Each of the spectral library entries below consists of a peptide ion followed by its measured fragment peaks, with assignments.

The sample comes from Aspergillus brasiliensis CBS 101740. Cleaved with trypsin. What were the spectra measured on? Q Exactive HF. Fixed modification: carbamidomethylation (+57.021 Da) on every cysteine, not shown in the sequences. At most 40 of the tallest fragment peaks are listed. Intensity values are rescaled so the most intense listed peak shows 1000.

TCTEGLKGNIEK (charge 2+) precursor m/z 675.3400
mz 119.081 intens 1000, mz 121.624 intens 306, mz 129.102 intens 698 (y1-H2O), mz 130.086 intens 415 (y1-NH3), mz 138.382 intens 290, mz 147.112 intens 446 (y1), mz 207.076 intens 237, mz 223.996 intens 224, mz 232.144 intens 305, mz 258.142 intens 339 (y2-H2O)
mz 262.086 intens 630 (b2), mz 276.156 intens 397 (y2), mz 302.573 intens 315, mz 560.307 intens 446 (y5), mz 688.391 intens 266 (y6), mz 725.295 intens 354, mz 808.087 intens 285, mz 858.490 intens 486 (y8), mz 987.541 intens 386 (y9), mz 1088.578 intens 713 (y10)
Confidence in the match: confident

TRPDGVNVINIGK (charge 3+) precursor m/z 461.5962
mz 96.096 intens 56, mz 120.081 intens 138, mz 129.102 intens 195 (y1-H2O), mz 130.086 intens 51 (y1-NH3), mz 136.075 intens 52, mz 141.102 intens 52, mz 147.112 intens 122 (y1), mz 169.096 intens 61, mz 175.119 intens 78, mz 186.123 intens 321 (y2-H2O)
mz 200.138 intens 101 (internal IN-CO), mz 204.134 intens 450 (y2), mz 214.118 intens 155 (internal VN), mz 228.133 intens 315 (internal IN), mz 241.129 intens 169 (b2-NH3), mz 258.155 intens 137 (b2), mz 290.662 intens 53, mz 299.668 intens 224, mz 317.218 intens 190 (y3), mz 327.202 intens 192 (internal NVI)
mz 331.170 intens 50, mz 359.026 intens 281, mz 397.714 intens 51, mz 414.233 intens 115 (y4-NH3), mz 429.087 intens 107, mz 431.260 intens 419 (y4), mz 441.244 intens 53 (internal NVIN), mz 470.238 intens 207 (b4), mz 499.260 intens 60 (a5), mz 527.257 intens 1000 (b5)
mz 544.345 intens 558 (y5), mz 598.331 intens 304 (a6), mz 626.325 intens 368 (b6), mz 643.411 intens 106 (y6), mz 653.393 intens 58, mz 712.370 intens 86 (a7), mz 740.366 intens 468 (b7), mz 757.453 intens 101 (y7), mz 811.440 intens 79 (a8), mz 839.427 intens 78 (b8)
Confidence in the match: confident